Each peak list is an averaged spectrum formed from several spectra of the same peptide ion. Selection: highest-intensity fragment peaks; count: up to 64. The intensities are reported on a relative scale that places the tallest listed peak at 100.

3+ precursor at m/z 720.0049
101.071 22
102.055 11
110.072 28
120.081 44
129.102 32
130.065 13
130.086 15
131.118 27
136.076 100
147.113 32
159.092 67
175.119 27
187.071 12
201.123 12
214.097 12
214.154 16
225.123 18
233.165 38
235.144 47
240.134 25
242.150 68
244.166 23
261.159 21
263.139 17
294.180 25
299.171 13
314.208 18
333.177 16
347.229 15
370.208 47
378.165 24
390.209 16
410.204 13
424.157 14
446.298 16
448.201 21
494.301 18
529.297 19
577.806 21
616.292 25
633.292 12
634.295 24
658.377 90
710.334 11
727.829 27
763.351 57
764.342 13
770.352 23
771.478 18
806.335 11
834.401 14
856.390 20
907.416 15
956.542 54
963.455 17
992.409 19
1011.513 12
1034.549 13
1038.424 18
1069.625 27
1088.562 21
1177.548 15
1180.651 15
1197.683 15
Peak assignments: 175.119 (y1); 390.209 (y3); 633.292 (y5); 770.352 (y6); 907.416 (y7); 727.829 (y13++); 856.390 (y15++); 261.159 (b2); 763.351 (b13++); 233.165 (a2); 101.071 (immonium Q); 110.072 (immonium H); 120.081 (immonium F); 159.092 (immonium W)
Best hit: FIWWAGGANFTHHQDTNR
Conf.: strong, 90%
Modifications: none; Share of listed intensity explained: 26%

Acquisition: The analysed material came from Escherichia coli. Acquired with HCD fragmentation.